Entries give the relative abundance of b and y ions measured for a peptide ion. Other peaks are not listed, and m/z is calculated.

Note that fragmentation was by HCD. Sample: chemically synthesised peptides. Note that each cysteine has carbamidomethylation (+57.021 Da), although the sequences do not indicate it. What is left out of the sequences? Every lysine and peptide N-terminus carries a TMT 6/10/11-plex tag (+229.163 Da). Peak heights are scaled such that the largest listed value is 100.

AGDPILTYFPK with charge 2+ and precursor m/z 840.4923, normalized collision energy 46
#1 301.207[13] (b_1)
#2 358.229[13] (b_2)
#3 376.276[18] (y_1)
#4 473.256[100] (b_3)
#5 473.328[44] (y_2)
#6 570.308[14] (b_4)
#7 620.397[5] (y_3)
#8 683.393[17] (b_5)
#9 783.460[1] (y_4)
#10 796.477[7] (b_6)
#11 884.508[1] (y_5)
#12 897.524[4] (b_7)

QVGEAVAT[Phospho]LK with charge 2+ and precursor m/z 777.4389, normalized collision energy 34
#1 358.229[100] (b_1)
#2 376.276[89] (y_1)
#3 457.297[47] (b_2)
#4 489.360[61] (y_2)
#5 514.319[16] (b_3)
#6 643.361[33] (b_4)
#7 714.398[58] (b_5)
#8 813.467[41] (b_6)
#9 884.504[22] (b_7)

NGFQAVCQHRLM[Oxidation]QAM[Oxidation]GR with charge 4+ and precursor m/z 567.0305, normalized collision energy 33
#1 175.119[5] (y_1)
#2 232.140[2] (y_2)
#3 344.213[5] (b_1)
#4 401.235[64] (b_2)
#5 450.213[5] (y_4)
#6 473.885[17] (y_11(3+))
#7 476.577[5] (b_10(3+))
#8 497.750[12] (y_8(2+))
#9 506.908[12] (y_12(3+))
#10 530.587[7] (y_13(3+))
#11 548.303[100] (b_3)
#12 563.283[26] (b_12(3+))
#13 566.279[29] (y_9(2+))
#14 578.271[2] (y_5)
#15 630.308[24] (y_10(2+))
#16 676.362[67] (b_4)
#17 710.324[88] (y_11(2+))
#18 747.399[83] (b_5)
#19 759.858[26] (y_12(2+))
#20 795.377[31] (y_13(2+))
#21 846.467[17] (b_6)
#22 859.406[2] (y_14(2+))

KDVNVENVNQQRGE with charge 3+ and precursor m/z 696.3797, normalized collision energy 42
#1 148.060[1] (y_1)
#2 205.082[3] (y_2)
#3 294.218[5] (b_1(2+))
#4 351.731[100] (b_2(2+))
#5 361.183[6] (y_3)
#6 401.265[13] (b_3(2+))
#7 458.287[50] (b_4(2+))
#8 489.242[4] (y_4)
#9 507.821[12] (b_5(2+))
#10 572.342[19] (b_6(2+))
#11 587.428[2] (b_1)
#12 617.300[4] (y_5)
#13 629.364[18] (b_7(2+))
#14 678.898[2] (b_8(2+))
#15 702.455[6] (b_2)
#16 731.343[9] (y_6)
#17 735.919[2] (b_9(2+))
#18 801.523[1] (b_3)
#19 830.411[4] (y_7)
#20 915.566[4] (b_4)
#21 944.454[9] (y_8)
#22 1014.635[1] (b_5)
#23 1073.497[5] (y_9)
#24 1172.565[2] (y_10)
#25 1257.720[1] (b_7)
#26 1286.608[2] (y_11)
#27 1385.677[2] (y_12)

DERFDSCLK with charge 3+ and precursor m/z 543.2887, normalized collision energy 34
#1 315.674[14] (b_3(2+))
#2 325.199[3] (y_3(2+))
#3 345.197[38] (b_1)
#4 376.276[33] (y_1)
#5 389.208[2] (b_4(2+))
#6 446.722[100] (b_5(2+))
#7 474.240[5] (b_2)
#8 489.360[24] (y_2)
#9 490.238[5] (b_6(2+))
#10 570.253[6] (b_7(2+))
#11 577.813[9] (y_7(2+))
#12 626.795[4] (b_8(2+))
#13 642.334[46] (y_8(2+))
#14 649.390[8] (y_3)
#15 851.449[3] (y_5)
#16 892.436[2] (b_5)
#17 998.518[2] (y_6)

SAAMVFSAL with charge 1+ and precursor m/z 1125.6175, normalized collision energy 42
#1 317.202[30] (b_1)
#2 388.239[56] (b_2)
#3 459.276[100] (b_3)
#4 590.317[43] (b_4)
#5 689.385[9] (b_5)
#6 836.454[2] (b_6)

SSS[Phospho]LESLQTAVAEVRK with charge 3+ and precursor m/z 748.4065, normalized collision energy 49
#1 316.226[20] (y_3(2+))
#2 317.202[51] (b_1)
#3 376.276[100] (y_1)
#4 404.234[26] (b_2)
#5 416.266[5] (y_5(2+))
#6 501.319[5] (y_7(2+))
#7 532.377[5] (y_2)
#8 631.445[25] (y_3)
#9 672.414[4] (y_10(2+))
#10 760.488[4] (y_4)
#11 813.359[4] (b_5)
#12 831.525[11] (y_5)
#13 930.593[12] (y_6)
#14 1001.630[7] (y_7)
#15 1102.678[12] (y_8)
#16 1230.737[7] (y_9)